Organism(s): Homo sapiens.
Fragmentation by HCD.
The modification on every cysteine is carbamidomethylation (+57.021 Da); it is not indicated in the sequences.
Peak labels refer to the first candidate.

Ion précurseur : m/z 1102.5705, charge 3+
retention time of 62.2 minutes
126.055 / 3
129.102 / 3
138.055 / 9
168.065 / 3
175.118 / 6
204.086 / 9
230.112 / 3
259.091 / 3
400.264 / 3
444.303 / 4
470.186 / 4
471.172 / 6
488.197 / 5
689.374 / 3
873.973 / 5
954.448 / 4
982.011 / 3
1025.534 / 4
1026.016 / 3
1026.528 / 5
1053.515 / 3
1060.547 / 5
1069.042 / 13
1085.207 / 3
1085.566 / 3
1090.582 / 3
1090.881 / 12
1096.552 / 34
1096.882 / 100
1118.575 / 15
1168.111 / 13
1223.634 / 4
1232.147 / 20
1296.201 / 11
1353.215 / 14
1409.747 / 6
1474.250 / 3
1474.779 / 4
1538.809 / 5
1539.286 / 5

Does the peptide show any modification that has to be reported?
No modifications to list.

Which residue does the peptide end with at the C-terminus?
R, arginine.

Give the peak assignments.
1096.882: precursor-NH3(3+)
1096.552: precursor-H2O(3+)
1232.147: y21(2+)
1118.575: y19(2+)
1353.215: y23(2+)
1168.111: y20(2+)
1069.042: y18(2+)
1296.201: y22(2+)
175.118: y1
471.172: b4-NH3
1409.747: y24(2+)
488.197: b4
1538.809: y26(2+)
873.973: y14(2+)
1025.534: y17(2+)
1223.634: y21-NH3(2+)
954.448: b8-NH3
470.186: b4-H2O
444.303: y3
400.264: y6(2+)
230.112: b2
689.374: y11(2+)
982.011: y16(2+)
1053.515: b9-NH3
259.091: int EE

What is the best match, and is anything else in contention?
1. QTEELNKQVVSSSEQLQSYQAEIIELRR [near certain]